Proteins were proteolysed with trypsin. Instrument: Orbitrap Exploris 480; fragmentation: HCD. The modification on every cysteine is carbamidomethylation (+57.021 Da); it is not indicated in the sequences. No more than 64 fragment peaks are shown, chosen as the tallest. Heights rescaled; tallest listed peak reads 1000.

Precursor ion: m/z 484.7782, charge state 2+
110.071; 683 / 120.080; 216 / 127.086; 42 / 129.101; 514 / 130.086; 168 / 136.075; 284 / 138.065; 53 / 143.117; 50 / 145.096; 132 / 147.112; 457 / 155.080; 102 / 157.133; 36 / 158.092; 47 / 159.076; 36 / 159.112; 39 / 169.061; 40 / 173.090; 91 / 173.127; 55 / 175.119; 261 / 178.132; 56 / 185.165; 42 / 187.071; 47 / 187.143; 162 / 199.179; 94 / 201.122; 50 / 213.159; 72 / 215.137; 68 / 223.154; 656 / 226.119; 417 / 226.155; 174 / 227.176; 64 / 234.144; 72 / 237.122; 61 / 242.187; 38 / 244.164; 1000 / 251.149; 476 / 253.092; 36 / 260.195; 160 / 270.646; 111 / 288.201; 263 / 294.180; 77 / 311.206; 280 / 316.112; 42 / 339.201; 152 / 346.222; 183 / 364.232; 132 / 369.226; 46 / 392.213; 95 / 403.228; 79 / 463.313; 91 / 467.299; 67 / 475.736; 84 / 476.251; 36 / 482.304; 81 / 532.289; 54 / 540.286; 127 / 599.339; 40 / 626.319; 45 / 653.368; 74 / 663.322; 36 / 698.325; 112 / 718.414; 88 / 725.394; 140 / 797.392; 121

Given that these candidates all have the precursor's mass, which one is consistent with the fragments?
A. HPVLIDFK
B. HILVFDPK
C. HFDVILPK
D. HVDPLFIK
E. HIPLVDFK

Answer: B
Matching b and y ions: 2 for A, 6 for B, 3 for C, 2 for D and 4 for E.

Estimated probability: 0.99
Assignments: 244.164 y2; 110.071 imm. H; 223.154 a2; 129.101 y1-H2O; 251.149 b2; 147.112 y1; 120.080 imm. F; 346.222 b3-H2O; 226.155 y2-H2O; 130.086 y1-NH3; 725.394 b6; 364.232 b3; 199.179 internal-IL-CO; 718.414 y6; 213.159 internal-LV; 227.176 internal-IL; 185.165 internal-LV-CO